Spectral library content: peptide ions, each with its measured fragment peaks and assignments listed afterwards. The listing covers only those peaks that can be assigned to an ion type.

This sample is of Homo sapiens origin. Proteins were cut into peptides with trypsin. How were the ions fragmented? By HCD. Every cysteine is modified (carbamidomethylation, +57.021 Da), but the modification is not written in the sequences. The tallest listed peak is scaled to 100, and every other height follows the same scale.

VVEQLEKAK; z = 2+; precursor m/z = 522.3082
(72.08,100%) "imm V"
(84.04,19%) "imm E-H2O"
(84.08,14%) "imm K-NH3"
(86.10,79%) "imm L/I"
(101.07,10%) "imm Q"
(102.06,23%) "imm E"
(129.10,25%) "y1-H2O"
(147.11,10%) "y1"
(171.15,67%) "a2"
(199.14,33%) "b2"
(201.12,10%) "y2-NH3"
(346.25,5%) "y3"
(414.23,16%) "y7-H2O 2+"
(423.24,11%) "y7 2+"
(472.78,17%) "y8 2+"
(475.29,4%) "y4"
(588.37,8%) "y5"
(716.42,10%) "y6"
(845.47,29%) "y7"
Certainty: 99%